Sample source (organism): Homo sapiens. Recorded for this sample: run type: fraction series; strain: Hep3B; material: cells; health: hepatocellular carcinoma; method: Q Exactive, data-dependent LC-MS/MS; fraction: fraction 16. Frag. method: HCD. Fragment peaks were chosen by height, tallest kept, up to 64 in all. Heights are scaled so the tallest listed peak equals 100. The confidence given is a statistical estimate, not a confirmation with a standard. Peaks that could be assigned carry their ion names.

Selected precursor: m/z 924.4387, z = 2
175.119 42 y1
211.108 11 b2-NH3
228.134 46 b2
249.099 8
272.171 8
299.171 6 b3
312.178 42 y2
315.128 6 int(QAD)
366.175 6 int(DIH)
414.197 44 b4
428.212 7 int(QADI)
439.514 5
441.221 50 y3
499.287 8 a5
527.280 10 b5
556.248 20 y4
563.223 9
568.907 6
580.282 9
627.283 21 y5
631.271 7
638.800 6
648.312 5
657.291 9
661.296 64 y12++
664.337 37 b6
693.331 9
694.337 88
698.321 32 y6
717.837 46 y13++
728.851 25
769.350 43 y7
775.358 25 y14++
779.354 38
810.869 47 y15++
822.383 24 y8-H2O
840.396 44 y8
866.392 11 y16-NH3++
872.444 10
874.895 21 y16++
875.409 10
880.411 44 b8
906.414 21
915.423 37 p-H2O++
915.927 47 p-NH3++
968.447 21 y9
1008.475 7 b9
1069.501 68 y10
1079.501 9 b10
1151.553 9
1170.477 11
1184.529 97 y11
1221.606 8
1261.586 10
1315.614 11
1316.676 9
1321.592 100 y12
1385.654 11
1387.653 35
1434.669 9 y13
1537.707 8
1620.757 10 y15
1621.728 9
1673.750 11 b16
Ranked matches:
#1 VQADIHDTQAAAADEHR (almost certain)
Matched intensity: 75%; Cleavages seen: 16 of 16; Neutral mass: 1846.863 Da; Order not fixed by the main ion series: none